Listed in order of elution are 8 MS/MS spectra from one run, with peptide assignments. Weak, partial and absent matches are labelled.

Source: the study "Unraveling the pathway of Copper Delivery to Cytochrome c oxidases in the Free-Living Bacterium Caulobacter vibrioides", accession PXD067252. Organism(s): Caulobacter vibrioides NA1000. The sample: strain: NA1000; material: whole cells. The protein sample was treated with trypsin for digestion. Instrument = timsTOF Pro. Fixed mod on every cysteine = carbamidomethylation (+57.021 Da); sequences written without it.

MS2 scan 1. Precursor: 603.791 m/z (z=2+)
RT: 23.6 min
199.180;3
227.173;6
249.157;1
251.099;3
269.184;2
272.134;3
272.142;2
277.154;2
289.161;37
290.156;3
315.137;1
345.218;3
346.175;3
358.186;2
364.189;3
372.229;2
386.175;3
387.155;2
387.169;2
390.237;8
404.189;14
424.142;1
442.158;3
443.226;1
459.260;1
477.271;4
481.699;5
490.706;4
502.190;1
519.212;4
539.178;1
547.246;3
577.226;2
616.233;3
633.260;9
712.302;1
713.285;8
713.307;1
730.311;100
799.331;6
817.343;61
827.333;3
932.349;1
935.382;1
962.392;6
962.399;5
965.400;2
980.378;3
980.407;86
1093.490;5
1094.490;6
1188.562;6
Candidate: LIYSPNDN(+0.98)NR
Reliability: high
Chemical formula: C51H79N15O19
Calculated mass: 1205.5677 Da
Protein match: TonB-dependent outer membrane channel HutA (hutA, A0A0H3CA06)
Position in protein: 260-269
Annotation:
a2: 199.180
b2: 227.173
y2-NH3: 272.134
int IY: 277.154
y2: 289.161
int IYS-H2O: 346.175
int IYS: 364.189
b3-H2O: 372.229
y3-H2O: 386.175
b3: 390.237
y3: 404.189
int PNDN(+0.98): 442.158
b4-H2O: 459.260
b4: 477.271
y8-H2O^2: 481.699
y8^2: 490.706
y4-NH3: 502.190
y4: 519.212
y9^2: 547.246
y5-NH3: 616.233
y5: 633.260
y6-H2O: 712.302
y6-NH3: 713.285
y6: 730.311
y7-H2O: 799.331
y7: 817.343
y8-H2O: 962.399
y8: 980.407
y9: 1093.490
y9 iso1: 1094.490

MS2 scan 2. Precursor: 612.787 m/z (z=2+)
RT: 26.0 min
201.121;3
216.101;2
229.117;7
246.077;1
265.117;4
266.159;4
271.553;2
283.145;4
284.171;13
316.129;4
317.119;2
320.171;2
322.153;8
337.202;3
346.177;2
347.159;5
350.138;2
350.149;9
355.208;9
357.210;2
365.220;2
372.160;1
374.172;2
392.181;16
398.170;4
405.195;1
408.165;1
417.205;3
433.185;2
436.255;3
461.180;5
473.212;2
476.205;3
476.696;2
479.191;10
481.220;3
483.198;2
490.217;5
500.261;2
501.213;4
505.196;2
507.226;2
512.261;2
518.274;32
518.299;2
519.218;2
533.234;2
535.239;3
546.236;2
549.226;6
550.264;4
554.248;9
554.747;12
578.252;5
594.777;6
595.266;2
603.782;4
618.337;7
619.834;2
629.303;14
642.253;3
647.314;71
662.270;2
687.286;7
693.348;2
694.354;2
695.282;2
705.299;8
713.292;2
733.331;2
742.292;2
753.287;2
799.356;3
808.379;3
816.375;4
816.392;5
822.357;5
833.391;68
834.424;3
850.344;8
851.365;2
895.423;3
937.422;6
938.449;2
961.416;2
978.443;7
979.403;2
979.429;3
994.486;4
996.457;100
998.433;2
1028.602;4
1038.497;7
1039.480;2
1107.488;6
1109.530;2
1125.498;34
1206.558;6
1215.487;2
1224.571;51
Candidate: VEYWEYAHK
Reliability: high
Chemical formula: C59H77N13O16
Calculated mass: 1223.5611 Da
Protein match: Adenosylhomocysteinase (ahcY, Q9ABH0)
Position in protein: 105-113
Termini: one end was not made by the enzyme
Annotation:
a2: 201.121
b2: 229.117
y2-H2O: 266.159
y2: 284.171
int WE: 316.129
int YW-CO: 322.153
int YW: 350.149
y3: 355.208
b3-H2O: 374.172
b3: 392.181
int EYW-H2O: 461.180
int EYW: 479.191
y7-NH3^2: 490.217
y4-H2O: 500.261
y4: 518.274
y8-H2O^2: 554.248
y8-H2O^2 iso1: 554.747
parent-H2O^2: 603.782
y5-H2O: 629.303
int YWEY: 642.253
y5: 647.314
y6: 833.391
y7-H2O: 978.443
y7-NH3: 979.429
y7: 996.457
y8-H2O: 1107.488
y8: 1125.498
parent: 1224.571

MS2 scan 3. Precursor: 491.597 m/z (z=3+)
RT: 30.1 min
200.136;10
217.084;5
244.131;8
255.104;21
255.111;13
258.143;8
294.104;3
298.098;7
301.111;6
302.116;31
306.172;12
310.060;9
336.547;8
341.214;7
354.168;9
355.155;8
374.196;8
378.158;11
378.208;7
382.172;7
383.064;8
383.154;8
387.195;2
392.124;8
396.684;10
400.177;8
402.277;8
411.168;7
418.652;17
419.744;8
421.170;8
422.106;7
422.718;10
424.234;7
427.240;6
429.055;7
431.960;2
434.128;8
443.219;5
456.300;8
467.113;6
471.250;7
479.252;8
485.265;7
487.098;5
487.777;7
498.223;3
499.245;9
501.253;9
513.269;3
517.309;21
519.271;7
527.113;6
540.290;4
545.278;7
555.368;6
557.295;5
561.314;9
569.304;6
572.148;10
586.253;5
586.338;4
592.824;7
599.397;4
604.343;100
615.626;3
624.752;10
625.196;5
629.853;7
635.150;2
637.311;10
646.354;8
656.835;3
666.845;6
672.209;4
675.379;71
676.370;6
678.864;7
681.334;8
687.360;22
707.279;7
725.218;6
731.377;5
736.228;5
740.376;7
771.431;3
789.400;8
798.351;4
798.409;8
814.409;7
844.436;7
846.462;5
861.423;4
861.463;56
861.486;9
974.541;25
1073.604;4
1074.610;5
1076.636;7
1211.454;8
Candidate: VN(+0.98)GQVIWASDVKR
Reliability: high
Chemical formula: C65H105N19O20
Calculated mass: 1471.7783 Da
Protein match: Parvulin-like PPIase (CCNA_03163, A0A0H3CAX1)
Position in protein: 45-57
Annotation:
a3: 244.131
b4-H2O: 382.172
b4-NH3: 383.154
b4: 400.177
y3: 402.277
y7-NH3^2: 422.718
y8-NH3^2: 479.252
y8^2: 487.777
b5: 499.245
y4: 517.309
y5-H2O: 586.338
y10-NH3^2: 592.824
y5: 604.343
y11^2: 629.853
y6: 675.379
y12^2: 687.360
b7: 798.409
y7-NH3: 844.436
y7: 861.463
y8: 974.541
y9: 1073.604
y9 iso1: 1074.610

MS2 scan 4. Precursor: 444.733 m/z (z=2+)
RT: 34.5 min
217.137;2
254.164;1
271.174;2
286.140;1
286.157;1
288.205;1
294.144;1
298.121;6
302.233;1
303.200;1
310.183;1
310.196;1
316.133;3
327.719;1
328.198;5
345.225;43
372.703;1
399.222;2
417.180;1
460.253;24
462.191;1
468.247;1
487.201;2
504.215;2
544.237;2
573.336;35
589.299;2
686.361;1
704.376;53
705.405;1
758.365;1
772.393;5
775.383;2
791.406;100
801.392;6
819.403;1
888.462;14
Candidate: PSMIDGIR
Reliability: high
Chemical formula: C37H65N11O12S
Calculated mass: 887.4535 Da
Protein match: Uncharacterized protein (CCNA_01801, A0A0H3CAC3)
Position in protein: 13-20
Termini: one end was not made by the enzyme
Annotation:
y2-NH3: 271.174
int IDG: 286.140
y2: 288.205
b3-H2O: 298.121
b3: 316.133
y3-NH3: 328.198
y3: 345.225
int IDGI: 399.222
int MIDG: 417.180
y4: 460.253
y5: 573.336
y6-H2O: 686.361
y6: 704.376
y7: 791.406
parent: 888.462

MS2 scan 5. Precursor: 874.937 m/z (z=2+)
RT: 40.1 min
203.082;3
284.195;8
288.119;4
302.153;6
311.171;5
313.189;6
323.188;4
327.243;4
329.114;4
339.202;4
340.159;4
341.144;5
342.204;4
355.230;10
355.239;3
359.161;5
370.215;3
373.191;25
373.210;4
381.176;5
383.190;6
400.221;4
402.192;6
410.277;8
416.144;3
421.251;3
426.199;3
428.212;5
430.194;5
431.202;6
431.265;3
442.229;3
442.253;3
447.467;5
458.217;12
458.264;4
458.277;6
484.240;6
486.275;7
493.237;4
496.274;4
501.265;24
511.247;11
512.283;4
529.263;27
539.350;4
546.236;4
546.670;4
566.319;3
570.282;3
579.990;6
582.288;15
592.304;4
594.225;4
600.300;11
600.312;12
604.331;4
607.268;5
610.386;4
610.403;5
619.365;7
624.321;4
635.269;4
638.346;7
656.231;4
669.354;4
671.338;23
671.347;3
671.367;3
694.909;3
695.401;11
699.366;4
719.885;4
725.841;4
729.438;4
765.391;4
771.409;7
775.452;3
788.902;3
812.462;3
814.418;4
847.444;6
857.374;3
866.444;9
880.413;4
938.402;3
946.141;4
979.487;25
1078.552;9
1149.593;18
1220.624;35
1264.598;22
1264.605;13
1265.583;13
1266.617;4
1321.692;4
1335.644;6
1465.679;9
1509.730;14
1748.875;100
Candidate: ATN(+0.98)AAVAAVVDESQVFR
Reliability: fairly high
Chemical formula: C75H121N21O27
Calculated mass: 1747.8741 Da
Protein match: Glucose-6-phosphate 1-dehydrogenase (zwf, A0A0H3C940)
Position in protein: 158-174
Annotation:
b3: 288.119
int AAVA: 313.189
b4-H2O: 341.144
b4: 359.161
b5: 430.194
a6: 501.265
b6-H2O: 511.247
b6: 529.263
b7-H2O: 582.288
b7: 600.300
b8: 671.338
y6: 765.391
y15^2: 788.902
y7: 880.413
y8: 979.487
y9: 1078.552
y10: 1149.593
y11: 1220.624
parent: 1748.875

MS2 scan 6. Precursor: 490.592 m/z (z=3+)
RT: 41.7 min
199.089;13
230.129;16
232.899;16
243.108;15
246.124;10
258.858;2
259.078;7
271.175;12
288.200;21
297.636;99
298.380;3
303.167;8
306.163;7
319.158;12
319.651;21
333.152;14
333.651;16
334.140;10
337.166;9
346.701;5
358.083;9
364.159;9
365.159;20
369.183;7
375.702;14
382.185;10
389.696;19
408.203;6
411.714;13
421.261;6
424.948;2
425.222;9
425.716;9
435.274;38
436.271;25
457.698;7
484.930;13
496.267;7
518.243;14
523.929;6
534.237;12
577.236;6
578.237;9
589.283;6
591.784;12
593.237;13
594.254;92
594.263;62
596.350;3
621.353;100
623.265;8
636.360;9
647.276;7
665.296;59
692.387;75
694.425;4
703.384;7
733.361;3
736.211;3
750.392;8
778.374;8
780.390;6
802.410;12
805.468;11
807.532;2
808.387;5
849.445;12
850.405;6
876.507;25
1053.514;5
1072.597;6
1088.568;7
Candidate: QD(-18.01)RPDAIAWFLR
Reliability: medium
Lower-ranked matches: QDRPD(-18.01)AIAWFLR, very low
Localization is not certain.
Protein match: Conserved hypothetical cytosolic protein (CCNA_03401, A0A0H3CET9)
Position in protein: 102-113
Annotation (best match):
y2-NH3: 271.175
y2: 288.200
b5^2: 297.636
b6^2: 333.152
y5^2: 346.701
b3-NH3: 365.159
b3: 382.185
b7^2: 389.696
b8^2: 425.222
y3: 435.274
y8^2: 496.267
b5-NH3: 577.236
b10^2: 591.784
b5: 594.263
y4: 621.353
b6: 665.296
y5: 692.387
a7: 750.392
b7: 778.374
y6: 805.468
y7: 876.507
y9: 1088.568

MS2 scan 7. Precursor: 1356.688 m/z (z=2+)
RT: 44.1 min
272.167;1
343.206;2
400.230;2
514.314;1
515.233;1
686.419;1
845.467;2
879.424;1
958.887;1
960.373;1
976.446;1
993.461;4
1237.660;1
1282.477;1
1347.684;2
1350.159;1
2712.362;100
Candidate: LSATQNTYNPALDTITYNAFLGAPR
Reliability: fairly high
Chemical formula: C121H186N32O39
Calculated mass: 2711.3555 Da
Protein match: TonB-dependent receptor (CCNA_03444, A0A0H3CDA5)
Position in protein: 803-827
Termini: one end was not made by the enzyme
Annotation:
y2: 272.167
y3: 343.206
y4: 400.230
y8: 845.467
b8: 879.424
b9-NH3: 976.446
b9: 993.461
parent-H2O^2: 1347.684
parent: 2712.362

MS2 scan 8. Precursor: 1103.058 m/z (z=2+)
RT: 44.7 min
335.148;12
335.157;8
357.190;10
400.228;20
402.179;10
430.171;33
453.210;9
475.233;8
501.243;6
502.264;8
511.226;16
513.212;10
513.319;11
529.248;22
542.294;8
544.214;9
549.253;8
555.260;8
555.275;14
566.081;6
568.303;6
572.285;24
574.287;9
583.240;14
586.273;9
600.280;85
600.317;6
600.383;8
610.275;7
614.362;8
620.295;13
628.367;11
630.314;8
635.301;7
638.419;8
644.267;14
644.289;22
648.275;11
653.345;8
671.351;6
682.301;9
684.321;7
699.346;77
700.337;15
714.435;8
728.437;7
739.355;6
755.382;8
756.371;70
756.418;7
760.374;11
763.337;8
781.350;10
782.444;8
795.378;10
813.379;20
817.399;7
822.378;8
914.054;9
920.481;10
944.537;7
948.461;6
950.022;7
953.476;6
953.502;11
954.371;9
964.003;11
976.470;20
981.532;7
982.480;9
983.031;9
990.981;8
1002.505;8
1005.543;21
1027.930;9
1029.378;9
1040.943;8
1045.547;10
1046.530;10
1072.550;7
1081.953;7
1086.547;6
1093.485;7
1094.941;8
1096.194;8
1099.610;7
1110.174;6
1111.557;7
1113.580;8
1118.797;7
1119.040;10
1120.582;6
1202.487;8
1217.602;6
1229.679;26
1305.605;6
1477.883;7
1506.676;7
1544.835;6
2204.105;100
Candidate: N(+0.98)QWVAVGGYPGANYLTLGAPR
Reliability: fairly high
Lower-ranked matches: NQ(+0.98)WVAVGGYPGANYLTLGAPR, very low
Localization is not certain.
Chemical formula: C101H149N27O29
Calculated mass: 2204.1015 Da
Protein match: TonB-dependent receptor (CCNA_03023, A0A0H3CAJ6)
Position in protein: 691-711
Annotation (best match):
int WVA: 357.190
y4: 400.228
a3: 402.179
b3: 430.171
b4-H2O: 511.226
y5: 513.319
b4: 529.248
a5: 572.285
b5-NH3: 583.240
b5: 600.280
y6: 614.362
a6: 671.351
b6: 699.346
b7-NH3: 739.355
b7: 756.371
b8-H2O: 795.378
b8: 813.379
a9: 948.461
b9: 976.470
y19^2: 981.532
y20^2: 1045.547
y12: 1229.679